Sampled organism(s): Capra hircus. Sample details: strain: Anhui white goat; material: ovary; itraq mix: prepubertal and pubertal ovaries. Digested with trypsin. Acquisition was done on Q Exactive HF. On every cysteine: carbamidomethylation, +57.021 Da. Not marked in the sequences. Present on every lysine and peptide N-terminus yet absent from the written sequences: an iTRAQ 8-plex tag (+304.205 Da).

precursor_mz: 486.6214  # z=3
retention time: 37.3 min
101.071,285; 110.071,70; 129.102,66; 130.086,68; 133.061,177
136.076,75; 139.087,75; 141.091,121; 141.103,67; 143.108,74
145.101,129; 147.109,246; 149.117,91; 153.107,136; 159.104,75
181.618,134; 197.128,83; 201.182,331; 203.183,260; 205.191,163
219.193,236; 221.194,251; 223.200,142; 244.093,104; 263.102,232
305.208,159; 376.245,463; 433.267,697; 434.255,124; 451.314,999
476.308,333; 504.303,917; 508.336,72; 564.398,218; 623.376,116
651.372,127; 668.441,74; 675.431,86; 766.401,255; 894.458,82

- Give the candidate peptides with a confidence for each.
  AGAFDQLK [0.99]

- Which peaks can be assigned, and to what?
  immonium Q (101.071) | int(DQ) (244.093) | int(FD) (263.102) | tag ion (305.208) | b1 (376.245) | b2 (433.267) | y1 (451.314) | a3 (476.308) | b3 (504.303) | y2 (564.398) | a4 (623.376) | b4 (651.372) | y3-NH3 (675.431) | b5 (766.401) | b6 (894.458)